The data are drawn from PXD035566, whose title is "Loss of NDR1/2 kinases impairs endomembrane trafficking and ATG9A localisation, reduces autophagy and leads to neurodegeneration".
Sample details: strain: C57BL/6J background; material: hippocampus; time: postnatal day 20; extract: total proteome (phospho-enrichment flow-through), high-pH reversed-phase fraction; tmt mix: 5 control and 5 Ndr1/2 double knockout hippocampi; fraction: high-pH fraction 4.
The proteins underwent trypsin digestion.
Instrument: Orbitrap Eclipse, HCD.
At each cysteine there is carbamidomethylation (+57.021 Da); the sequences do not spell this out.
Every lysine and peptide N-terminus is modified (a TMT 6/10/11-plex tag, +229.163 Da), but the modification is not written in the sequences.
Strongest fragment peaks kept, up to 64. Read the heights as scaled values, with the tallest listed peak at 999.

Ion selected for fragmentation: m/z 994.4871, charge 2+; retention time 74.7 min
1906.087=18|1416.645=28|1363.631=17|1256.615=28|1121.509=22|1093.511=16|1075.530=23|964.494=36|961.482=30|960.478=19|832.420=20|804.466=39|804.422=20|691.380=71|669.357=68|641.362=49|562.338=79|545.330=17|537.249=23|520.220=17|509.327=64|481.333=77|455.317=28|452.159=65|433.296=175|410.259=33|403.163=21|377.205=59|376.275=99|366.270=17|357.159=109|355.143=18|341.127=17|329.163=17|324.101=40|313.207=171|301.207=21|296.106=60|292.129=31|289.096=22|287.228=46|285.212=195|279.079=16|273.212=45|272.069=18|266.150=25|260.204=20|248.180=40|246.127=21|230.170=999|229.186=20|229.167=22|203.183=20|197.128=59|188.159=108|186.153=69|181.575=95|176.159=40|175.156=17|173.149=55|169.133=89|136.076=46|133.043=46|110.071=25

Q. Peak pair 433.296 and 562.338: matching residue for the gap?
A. Difference 129.042, in line with glutamate (E) (residue mass 129.043).

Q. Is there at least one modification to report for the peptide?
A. Yes, this peptide has oxidation on M1.

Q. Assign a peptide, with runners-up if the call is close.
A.
1. M[+15.9949]PVCYQCLEEGK (99%)

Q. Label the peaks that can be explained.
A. y1 at 376.275, y2 at 433.296, y3 at 562.338, y4 at 691.380, y5 at 804.466, y6 at 964.494, b1 at 377.205, y7-NH3 at 1075.530, b2-CH4SO at 410.259, b3-CH4SO at 509.327, b4-CH4SO at 669.357, b5-CH4SO at 832.420, b6-CH4SO at 960.478, a3 at 545.330, immonium C(cam) at 133.043, immonium Y at 136.076, cleaved tag at 230.170